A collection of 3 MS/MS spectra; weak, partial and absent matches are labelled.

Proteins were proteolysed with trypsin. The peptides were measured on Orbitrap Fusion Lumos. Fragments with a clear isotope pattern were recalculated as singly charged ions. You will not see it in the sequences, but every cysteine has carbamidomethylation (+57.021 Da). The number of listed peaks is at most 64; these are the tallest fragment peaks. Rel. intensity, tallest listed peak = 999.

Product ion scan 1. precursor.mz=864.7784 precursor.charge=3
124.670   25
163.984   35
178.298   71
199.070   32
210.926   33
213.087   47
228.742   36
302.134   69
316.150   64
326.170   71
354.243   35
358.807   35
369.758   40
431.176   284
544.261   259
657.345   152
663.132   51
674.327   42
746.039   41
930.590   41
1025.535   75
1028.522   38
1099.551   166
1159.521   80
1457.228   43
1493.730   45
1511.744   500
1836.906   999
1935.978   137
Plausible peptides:
  (+42.01)-SSVDILVPDLPESVADATVATWHK - 0.90
Fragment matches: 1836.906: y17, 1511.744: y14, 431.176: b4, 544.261: b5, 1099.551: y10, 657.345: b6, 1935.978: y18, 326.170: PDL internal, 302.134: SVD internal, 316.150: b3, 213.087: PD internal, 1493.730: y14-H2O, 1028.522: y9, 199.070: b2-H2O

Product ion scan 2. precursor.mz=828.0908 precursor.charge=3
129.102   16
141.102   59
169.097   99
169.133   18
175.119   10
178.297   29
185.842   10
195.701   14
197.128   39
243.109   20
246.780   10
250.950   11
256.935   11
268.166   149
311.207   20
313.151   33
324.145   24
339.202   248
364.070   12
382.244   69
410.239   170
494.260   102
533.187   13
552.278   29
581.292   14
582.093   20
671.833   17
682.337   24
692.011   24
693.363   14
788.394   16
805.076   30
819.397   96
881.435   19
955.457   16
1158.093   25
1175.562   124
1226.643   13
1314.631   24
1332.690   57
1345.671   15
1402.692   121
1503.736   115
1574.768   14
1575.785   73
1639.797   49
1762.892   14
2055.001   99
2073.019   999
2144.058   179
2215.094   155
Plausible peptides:
  APVAAPSQSVATGAVNDIHTSPYTK - 0.90
Fragment matches: 2073.019: y20, 339.202: b4, 2144.058: y21, 410.239: b5, 2215.094: y22, 268.166: b3, 1175.562: y10, 1402.692: y13, 1503.736: y14, 169.097: b2, 2055.001: b22-NH3, 382.244: a5, 141.102: a2, 197.128: PV internal, 313.151: PSQ internal, 311.207: a4, 169.133: PV-CO internal, 129.102: y1-H2O, 1345.671: y12, 1574.768: y15

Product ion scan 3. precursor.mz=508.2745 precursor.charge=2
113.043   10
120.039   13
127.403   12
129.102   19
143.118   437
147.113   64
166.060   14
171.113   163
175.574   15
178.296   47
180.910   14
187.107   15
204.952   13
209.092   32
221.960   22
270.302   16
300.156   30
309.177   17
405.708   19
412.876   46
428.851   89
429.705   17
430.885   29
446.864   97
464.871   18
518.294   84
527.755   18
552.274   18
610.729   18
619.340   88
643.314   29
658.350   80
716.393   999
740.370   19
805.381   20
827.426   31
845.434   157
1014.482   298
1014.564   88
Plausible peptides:
  GLESPVNTAK - 0.50
Fragment matches: 716.393: y7, 143.118: a2, 171.113: b2, 845.434: y8, 147.113: y1, 827.426: y8-H2O, 300.156: b3, 129.102: y1-H2O